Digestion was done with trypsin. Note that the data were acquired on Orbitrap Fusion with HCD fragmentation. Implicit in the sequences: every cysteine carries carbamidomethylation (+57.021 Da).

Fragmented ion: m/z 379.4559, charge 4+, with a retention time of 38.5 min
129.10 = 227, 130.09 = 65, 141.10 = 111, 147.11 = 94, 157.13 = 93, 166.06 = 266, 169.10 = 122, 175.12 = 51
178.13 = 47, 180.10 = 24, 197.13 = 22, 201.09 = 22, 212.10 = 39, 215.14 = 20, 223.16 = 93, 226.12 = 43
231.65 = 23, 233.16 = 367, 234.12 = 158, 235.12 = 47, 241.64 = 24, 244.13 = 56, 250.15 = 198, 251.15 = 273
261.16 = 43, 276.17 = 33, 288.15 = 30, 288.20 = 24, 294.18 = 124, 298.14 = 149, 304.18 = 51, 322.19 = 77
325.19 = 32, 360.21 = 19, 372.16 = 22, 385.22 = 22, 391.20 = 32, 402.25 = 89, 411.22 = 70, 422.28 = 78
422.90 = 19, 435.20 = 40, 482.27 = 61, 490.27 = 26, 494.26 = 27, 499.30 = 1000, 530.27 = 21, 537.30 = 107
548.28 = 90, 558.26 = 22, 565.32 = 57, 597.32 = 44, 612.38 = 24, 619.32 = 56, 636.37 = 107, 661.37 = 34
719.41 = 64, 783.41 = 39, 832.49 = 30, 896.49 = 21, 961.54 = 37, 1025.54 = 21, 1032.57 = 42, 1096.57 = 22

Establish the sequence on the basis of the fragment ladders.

The 4+ precursor at m/z 379.4559 corresponds to a neutral mass of 1513.794 Da.

We read the y series from the C-terminus, starting from water plus a proton (19.018):
y1 147.11: +128.09 = K
y2 294.18: +147.07 = F
y3 422.28: +128.10 = K
y4 537.30: +115.02 = D
y5 636.37: +99.07 = V
y6 783.41: +147.04 = M(+15.99)
y7 896.49: +113.08 = L/I
y8 1025.54: +129.05 = E
y9 1096.57: +71.03 = A
From the last y ion to the intact peptide (MH+): 418.23 = residues not identified by this step

b ladder from the N-terminus, baseline proton = 1.007:
b 322.19: +321.18 = residues not identified by this step
b 619.32: +297.13 = residues not identified by this step

The complement of y 1096.57 lies 97.05 from b 322.19: P

The steps fix [321.18]PAELM[Oxidation]VDKFK, where a mass stands for residues that they leave open. L stands for leucine or isoleucine, which have the same mass.

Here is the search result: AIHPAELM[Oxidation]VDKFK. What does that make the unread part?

321.18 = AIH (calculated 321.180)
Whole peptide: calculated 1513.796 Da, measured 1513.794.

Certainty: secure, 99%
Fragment ions: 129.10 y1-H2O; 294.18 y2; 537.30 y4; 636.37 y5; 147.11 y1; 157.13 a2; 422.28 y3; 322.19 b3; 130.09 y1-NH3; 719.41 y6-CH4SO; 565.32 y10-CH4SO(2+); 619.32 b6; 304.18 b3-H2O; 597.32 y10(2+); 1032.57 y9-CH4SO; 783.41 y6; 961.54 y8-CH4SO; 276.17 y2-H2O; 832.49 y7-CH4SO; 1096.57 y9; 896.49 y7; 1025.54 y8